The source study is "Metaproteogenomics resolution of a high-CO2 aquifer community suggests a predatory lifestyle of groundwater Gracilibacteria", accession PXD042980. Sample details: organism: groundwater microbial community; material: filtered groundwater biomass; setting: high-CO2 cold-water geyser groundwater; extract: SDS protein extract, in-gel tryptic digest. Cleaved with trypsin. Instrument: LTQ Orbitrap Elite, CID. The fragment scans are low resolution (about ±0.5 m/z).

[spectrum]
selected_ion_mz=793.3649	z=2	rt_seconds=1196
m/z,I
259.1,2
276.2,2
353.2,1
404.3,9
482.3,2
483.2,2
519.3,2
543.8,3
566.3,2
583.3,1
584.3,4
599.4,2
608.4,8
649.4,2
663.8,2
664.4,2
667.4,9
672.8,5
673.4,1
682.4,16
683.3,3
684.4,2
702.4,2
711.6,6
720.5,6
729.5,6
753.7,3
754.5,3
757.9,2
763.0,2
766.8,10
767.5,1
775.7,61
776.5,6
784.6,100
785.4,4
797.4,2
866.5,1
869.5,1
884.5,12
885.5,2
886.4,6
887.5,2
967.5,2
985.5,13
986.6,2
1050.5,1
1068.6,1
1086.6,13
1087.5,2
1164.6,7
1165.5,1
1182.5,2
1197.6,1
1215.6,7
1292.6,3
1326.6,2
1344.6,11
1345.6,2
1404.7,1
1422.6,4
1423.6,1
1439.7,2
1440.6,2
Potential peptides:
1) QIEETTSDYDKEK, 0.99
Chemical formula: C66H104N16O29 | Calculated mass: 1584.7155 Da | Precursor mass error: -0.2 ppm | Measured neutral mass: 1584.715 Da | Residues the ladder does not order: S7-D8, E12-K13
Fragment annotation: 276.2 (y2) | 404.3 (y3) | 519.3 (y4) | 543.8 (y9++) | 584.3 (b5-NH3) | 599.4 (y10-H2O++) | 608.4 (y10++) | 664.4 (y5-H2O) | 672.8 (y11++) | 682.4 (y5) | 683.3 (y5 iso1) | 702.4 (b6) | 729.5 (y12++) | 784.6 (parent-H2O++) | 884.5 (y7) | 885.5 (y7 iso1) | 886.4 (b8-H2O) | 985.5 (y8) | 986.6 (y8 iso1) | 1086.6 (y9) | 1087.5 (y9 iso1) | 1164.6 (b10-H2O) | 1215.6 (y10) | 1292.6 (b11-H2O) | 1326.6 (y11-H2O) | 1344.6 (y11) | 1345.6 (y11 iso1) | 1422.6 (b12-NH3) | 1423.6 (b12-NH3 iso1)